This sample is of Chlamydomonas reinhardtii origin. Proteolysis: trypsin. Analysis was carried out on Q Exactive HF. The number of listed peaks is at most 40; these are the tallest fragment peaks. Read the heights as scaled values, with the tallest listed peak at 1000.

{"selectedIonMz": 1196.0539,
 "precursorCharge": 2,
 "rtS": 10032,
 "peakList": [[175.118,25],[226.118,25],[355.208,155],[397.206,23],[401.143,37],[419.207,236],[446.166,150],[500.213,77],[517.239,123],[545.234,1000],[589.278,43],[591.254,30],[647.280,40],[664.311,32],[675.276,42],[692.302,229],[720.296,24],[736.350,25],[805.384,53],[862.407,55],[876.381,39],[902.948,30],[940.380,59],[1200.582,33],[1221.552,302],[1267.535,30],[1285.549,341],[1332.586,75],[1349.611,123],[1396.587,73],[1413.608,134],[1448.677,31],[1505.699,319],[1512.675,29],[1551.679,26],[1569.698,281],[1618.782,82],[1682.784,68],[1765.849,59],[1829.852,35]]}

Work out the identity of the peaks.
- y_1 +R, 175.118
- y_3 +PM[+15.9949], 419.207
- y_5 +GD, 591.254
- y_6 +E, 720.296
- y_8 +GY, 940.380
- y_11 +PTF, 1285.549
- y_12 +Q, 1413.608
- y_13 +V, 1512.675
- y_14 +G, 1569.698
- y_15 +I, 1682.784
- y_16 +F, 1829.852
- y_3-CH4SO, 355.208
- y_8-CH4SO, 876.381
- y_11-CH4SO, 1221.552
- y_11-H2O, 1267.535
- y_12-CH4SO, 1349.611
- y_12-NH3, 1396.587
- y_13-CH4SO, 1448.677
- y_14-CH4SO, 1505.699
- y_14-H2O, 1551.679
- y_15-CH4SO, 1618.782
- y_16-CH4SO, 1765.849
- b_4-NH3, 446.166
- b_5-NH3, 545.234
- b_6-NH3, 692.302
- b_7-NH3, 805.384
- b_8-NH3, 862.407
- int(QP), 226.118

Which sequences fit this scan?
QYGNVFIGVQPTFGYEGDPM[+15.9949]R (almost certain)